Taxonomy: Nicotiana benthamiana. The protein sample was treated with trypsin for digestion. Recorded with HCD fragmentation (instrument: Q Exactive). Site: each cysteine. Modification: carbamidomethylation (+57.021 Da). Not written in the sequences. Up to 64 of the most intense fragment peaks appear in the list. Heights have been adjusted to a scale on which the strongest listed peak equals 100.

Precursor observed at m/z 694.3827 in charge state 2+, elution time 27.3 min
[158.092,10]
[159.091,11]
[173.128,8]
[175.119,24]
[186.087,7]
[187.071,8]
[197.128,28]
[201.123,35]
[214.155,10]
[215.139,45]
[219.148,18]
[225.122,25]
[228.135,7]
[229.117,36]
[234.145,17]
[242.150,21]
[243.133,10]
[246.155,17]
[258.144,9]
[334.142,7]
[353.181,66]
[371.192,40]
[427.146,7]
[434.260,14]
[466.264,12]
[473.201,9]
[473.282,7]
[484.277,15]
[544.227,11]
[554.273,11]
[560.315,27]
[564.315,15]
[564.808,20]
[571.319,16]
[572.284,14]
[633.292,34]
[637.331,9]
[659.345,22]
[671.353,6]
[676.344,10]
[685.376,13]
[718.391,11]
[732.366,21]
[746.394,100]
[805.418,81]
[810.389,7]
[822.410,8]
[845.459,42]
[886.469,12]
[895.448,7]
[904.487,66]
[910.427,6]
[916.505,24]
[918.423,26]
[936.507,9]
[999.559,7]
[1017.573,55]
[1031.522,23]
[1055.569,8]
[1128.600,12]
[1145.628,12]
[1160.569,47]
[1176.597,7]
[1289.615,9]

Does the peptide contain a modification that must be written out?
The answer is no.

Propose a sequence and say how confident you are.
{"ELQLVSFHTVSK": "99%"}

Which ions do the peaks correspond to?
int TV-CO: 173.128
int TV: 201.123
int LQ-CO: 214.155
a2: 215.139
b2-H2O: 225.122
y2: 234.145
int LQ: 242.150
b2: 243.133
b3-H2O: 353.181
b3: 371.192
y4: 434.260
b4-H2O: 466.264
b4: 484.277
y10-H2O++: 564.315
y10-NH3++: 564.808
y5: 571.319
precursor-H2O++: 685.376
y6: 718.391
y7: 805.418
y8-H2O: 886.469
y8: 904.487
y9-H2O: 999.559
y9: 1017.573
y10-NH3: 1128.600
y10: 1145.628

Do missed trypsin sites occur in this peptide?
There are none.

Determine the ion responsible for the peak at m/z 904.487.
It is y8 at m/z 904.487: the last 8 residues (VSFHTVSK), charge 1+.

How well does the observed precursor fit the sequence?
Calculated m/z: 694.3826; error: +0.1 ppm.